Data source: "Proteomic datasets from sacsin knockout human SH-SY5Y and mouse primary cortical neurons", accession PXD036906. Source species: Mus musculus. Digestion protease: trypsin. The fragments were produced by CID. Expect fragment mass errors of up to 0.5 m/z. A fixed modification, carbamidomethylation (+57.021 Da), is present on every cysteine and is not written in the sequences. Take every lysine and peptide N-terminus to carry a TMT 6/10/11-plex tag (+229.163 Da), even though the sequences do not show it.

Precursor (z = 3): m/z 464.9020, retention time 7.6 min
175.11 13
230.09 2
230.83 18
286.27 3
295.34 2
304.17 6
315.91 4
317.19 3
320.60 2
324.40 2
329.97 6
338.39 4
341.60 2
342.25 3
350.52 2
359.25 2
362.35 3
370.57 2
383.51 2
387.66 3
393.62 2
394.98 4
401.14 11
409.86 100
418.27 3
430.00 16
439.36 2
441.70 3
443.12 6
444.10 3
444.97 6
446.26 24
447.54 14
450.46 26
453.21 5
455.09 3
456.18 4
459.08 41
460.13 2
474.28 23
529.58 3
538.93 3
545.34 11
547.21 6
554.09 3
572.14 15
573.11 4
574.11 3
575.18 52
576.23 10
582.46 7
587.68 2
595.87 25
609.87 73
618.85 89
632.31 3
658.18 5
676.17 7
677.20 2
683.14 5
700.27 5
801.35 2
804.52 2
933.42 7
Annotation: 175.11 y_1; 230.83 y_3(2+); 295.34 y_4(2+); 304.17 y_2; 317.19 b_1; 359.25 y_5(2+); 401.14 y_6-NH3(2+) or y_6-H2O(2+); 409.86 y_6(2+); 418.27 a_2; 446.26 b_2; 459.08 parent-H2O(3+); 474.28 y_7(2+); 538.93 y_8(2+); 545.34 b_7(2+); 547.21 a_3; 575.18 b_3; 576.23 b_3+i; 609.87 b_8(2+); 804.52 b_5; 933.42 b_6
Likeliest peptide: SEETQERER
Estimated confidence: 99%
Mods: only the fixed ones
Matched intensity: 57%
Bond coverage: 8 of 8
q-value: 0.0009
Protein: Eukaryotic translation initiation factor 4B (Eif4b, Q8BGD9)
Protein's organism: Mus musculus
Measured neutral mass: 1391.684 Da
Order taken from the database: none